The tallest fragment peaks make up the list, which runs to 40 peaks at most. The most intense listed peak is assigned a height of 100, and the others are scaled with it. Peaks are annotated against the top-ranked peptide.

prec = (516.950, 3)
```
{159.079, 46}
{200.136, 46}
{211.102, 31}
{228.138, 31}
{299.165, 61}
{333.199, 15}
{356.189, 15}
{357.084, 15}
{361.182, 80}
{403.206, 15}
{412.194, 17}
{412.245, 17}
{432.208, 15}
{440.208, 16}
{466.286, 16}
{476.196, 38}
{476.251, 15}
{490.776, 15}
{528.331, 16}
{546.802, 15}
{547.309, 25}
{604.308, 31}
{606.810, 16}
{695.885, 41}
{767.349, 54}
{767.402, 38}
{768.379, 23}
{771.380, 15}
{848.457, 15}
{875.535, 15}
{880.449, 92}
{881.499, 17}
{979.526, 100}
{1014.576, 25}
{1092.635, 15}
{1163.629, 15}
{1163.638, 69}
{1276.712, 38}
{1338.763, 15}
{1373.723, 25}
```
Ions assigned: 361.182 (y3+) | 604.308 (y5+) | 880.449 (y7+) | 979.526 (y8+) | 546.802 (y9++) | 1163.638 (y10+) | 1276.712 (y11+) | 695.885 (y12++) | 159.079 (b2+) | 432.208 (y7-NH3++) | 1373.723 (y12-NH3+) | 440.208 (b5-NH3+)
Best match: SANIALVLYKDGER
Certainty: 99%
Alternative assignments: none
Formula: C68H113N19O22
Theoretical neutral mass: 1547.8308 Da
Intensity explained: 46%
Bond coverage: 8 of 13
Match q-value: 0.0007
Protein: Large ribosomal subunit protein uL2 (rplB, P60424)
Residues: 88-101
Organism: Escherichia coli
Residues the ladder does not order: S1-A2, L8-Y9, K10-D11, G12-R14

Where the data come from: Peptides were generated by digestion with trypsin. The instrument in this experiment was TripleTOF 5600.